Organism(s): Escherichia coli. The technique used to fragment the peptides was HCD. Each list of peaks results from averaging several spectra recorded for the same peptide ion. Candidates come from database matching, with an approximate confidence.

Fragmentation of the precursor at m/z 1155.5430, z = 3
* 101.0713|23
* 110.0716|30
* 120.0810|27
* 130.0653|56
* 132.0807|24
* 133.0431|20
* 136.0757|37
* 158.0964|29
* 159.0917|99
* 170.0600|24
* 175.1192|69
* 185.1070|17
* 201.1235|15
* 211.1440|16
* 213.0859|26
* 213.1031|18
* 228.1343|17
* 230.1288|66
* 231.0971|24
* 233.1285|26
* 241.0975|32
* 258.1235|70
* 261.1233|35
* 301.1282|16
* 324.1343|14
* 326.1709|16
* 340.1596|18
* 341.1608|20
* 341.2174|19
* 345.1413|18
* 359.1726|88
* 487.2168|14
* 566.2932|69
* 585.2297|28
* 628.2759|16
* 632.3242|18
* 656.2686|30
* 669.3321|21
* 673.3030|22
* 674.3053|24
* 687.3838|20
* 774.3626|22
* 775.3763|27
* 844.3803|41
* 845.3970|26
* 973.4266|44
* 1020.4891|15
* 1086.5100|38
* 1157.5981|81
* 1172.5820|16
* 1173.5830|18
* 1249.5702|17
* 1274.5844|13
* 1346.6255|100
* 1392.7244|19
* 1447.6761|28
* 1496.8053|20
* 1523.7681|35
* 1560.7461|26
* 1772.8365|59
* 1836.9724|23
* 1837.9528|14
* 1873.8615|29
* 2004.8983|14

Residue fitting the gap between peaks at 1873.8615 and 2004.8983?
The observed gap, 131.0368, agrees with the residue mass of methionine (M), 131.0405.

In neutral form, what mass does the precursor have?
(m/z − 1.00728) × 3 = 3463.607 Da.

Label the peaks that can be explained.
y1 +R	175.1192
y4 +YLD	566.2932
y5^2 +D	341.1608
y6 +Y	844.3803
y7 +E	973.4266
y7^2	487.2168
y8 +I	1086.5100
y9 +Y	1249.5702
y10 +P	1346.6255
y11 +T	1447.6761
y12 +I	1560.7461
y14 +PD	1772.8365
y15 +T	1873.8615
y16 +M	2004.8983
b2 +WA	258.1235
b3 +T	359.1726
b6 +ENA	673.3030
b5-17	585.2297
b6-17	656.2686
a2	230.1288
int PD	213.0859
int TE	231.0971
int PY-28	233.1285
int PY	261.1233
int YH	301.1282
int PDI	326.1709
int VLQ	341.2174
int TEN	345.1413
imm Q	101.0713
imm H	110.0716
imm F	120.0810
imm Y	136.0757
imm W	159.0917
y6+i	845.3970

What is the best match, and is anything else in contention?
WATENAFVLQYHMTPDITPYIEYDYLDR, high, 99%

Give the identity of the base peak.
m/z 1346.6255, ion y10, the last 10 residues (PYIEYDYLDR), charge 1+.

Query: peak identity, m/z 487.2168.
It is y7^2 at m/z 487.2168: the last 7 residues (EYDYLDR), charge 2+.

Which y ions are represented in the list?
y1, y4, y5, y6, y7, y8, y9, y10, y11, y12, y14, y15 and y16.